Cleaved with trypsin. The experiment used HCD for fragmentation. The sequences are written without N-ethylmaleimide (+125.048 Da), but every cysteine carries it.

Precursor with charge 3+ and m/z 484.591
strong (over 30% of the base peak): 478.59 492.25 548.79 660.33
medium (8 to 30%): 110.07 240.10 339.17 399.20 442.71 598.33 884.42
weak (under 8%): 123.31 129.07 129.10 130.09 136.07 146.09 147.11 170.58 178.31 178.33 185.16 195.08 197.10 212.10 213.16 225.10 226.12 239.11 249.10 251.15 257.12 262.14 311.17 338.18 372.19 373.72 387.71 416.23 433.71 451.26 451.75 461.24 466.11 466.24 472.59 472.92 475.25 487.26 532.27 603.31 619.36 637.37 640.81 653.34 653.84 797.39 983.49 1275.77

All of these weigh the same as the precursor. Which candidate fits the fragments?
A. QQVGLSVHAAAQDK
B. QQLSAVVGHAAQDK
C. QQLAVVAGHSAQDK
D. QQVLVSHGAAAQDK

Answer: D, QQVLVSHGAAAQDK.

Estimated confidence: confident, 99%
Marked peaks: 478.59 p-H2O+++, 548.79 y11++, 492.25 y10++, 660.33 y7+, 442.71 y9++, 598.33 y12++, 399.20 y8++, 240.10 b2-NH3+, 339.17 b3-NH3+, 110.07 immonium H, 884.42 y9+, 129.07 int. GA, 603.31 y6+, 147.11 y1+, 213.16 int. VL, 129.10 y1-H2O+, 416.23 b8-H2O++, 637.37 b6-H2O+, 532.27 y5+, 185.16 int. VL-CO, 451.75 b9-H2O++, 262.14 y2+, 225.10 int. SH, 239.11 b2-H2O+, 797.39 y8+, 653.84 y13-NH3++, 130.09 y1-NH3+, 451.26 b4-H2O+, 257.12 b2+, 197.10 int. SH-CO, 338.18 b3-H2O+, 983.49 y10+, 372.19 y3-H2O+, 653.34 b13++, 461.24 y4+, 387.71 b7-H2O++, 433.71 y9-H2O++